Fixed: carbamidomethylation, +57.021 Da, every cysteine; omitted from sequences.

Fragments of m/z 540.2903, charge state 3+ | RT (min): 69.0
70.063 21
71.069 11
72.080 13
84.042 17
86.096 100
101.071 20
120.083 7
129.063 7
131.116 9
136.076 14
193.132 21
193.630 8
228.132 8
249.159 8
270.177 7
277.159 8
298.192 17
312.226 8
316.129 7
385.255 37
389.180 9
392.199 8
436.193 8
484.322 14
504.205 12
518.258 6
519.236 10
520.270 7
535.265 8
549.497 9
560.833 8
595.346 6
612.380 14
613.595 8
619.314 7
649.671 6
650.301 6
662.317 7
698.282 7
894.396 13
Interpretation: LYNPYQDLQVPIR
How sure: 0.90
Modifications: none
Chemical formula: C75H115N19O21
Measured neutral mass: 1617.849 Da
Order not fixed by the main ion series: L1-D7, P11-R13
Peak assignments: 70.063 immonium P; 72.080 immonium V; 86.096 immonium L/I; 101.071 immonium Q; 136.076 immonium Y; 193.132 y3++; 228.132 int. QV; 249.159 a2; 385.255 y3; 389.180 int. PYQ; 484.322 y4; 504.205 int. PYQD; 612.380 y5; 894.396 b7

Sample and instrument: The sample derives from Morus alba. The sample: material: suspension culture cells; extract: total protein, phenol extraction, tryptic digest. The protease used was trypsin. The spectra come from 6550 iFunnel Q-TOF LC/MS, and fragmentation was by CID.